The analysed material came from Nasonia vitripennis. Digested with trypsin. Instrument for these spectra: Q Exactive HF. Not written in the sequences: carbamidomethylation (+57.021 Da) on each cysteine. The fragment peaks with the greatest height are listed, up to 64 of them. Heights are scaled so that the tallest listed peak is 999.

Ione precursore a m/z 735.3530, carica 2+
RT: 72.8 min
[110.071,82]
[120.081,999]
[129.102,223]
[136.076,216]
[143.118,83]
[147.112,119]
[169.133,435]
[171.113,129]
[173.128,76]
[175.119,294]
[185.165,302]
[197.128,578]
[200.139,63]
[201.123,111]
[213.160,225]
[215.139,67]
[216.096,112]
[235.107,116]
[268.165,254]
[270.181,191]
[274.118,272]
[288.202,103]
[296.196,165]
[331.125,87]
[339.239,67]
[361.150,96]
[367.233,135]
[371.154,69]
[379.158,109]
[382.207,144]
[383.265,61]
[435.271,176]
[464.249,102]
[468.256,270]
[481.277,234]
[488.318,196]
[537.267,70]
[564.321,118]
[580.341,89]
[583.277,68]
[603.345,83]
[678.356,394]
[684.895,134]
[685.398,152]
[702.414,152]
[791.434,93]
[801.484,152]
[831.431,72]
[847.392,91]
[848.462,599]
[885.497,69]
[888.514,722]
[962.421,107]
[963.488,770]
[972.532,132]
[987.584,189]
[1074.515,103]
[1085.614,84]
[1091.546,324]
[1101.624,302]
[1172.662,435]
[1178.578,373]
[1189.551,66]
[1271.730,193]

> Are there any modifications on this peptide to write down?
No.

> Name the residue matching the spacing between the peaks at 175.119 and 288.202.
The gap amounts to 113.083; the matching residue is leucine or isoleucine (L/I) at residue mass 113.084.

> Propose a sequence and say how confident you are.
GSFSQDGINEFLR
Conf.: confident, 99%
Runners-up: none close

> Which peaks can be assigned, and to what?
120.08 imm. F | 175.12 y1 | 274.12 b3-H2O | 288.20 y2 | 331.13 internal SQD | 361.15 b4-H2O | 379.16 b4 | 435.27 y3 | 537.27 y9-H2O 2+ | 678.36 y5 | 791.43 y6 | 831.43 y7-NH3 | 848.46 y7 | 963.49 y8 | 1074.52 y9-NH3 | 1091.55 y9 | 1178.58 y10
Probable co-eluting peptide: VPVANVSVVDLTVR, 2+, precursor 734.43. Ions: 197.13 b2 | 296.20 b3 | 367.23 b4 | 481.28 b5 | 488.32 y4 | 580.34 b6 | 603.35 y5 | 702.41 y6 | 801.48 y7 | 888.51 y8 | 987.58 y9 | 1101.62 y10 | 1172.66 y11 | 1271.73 y12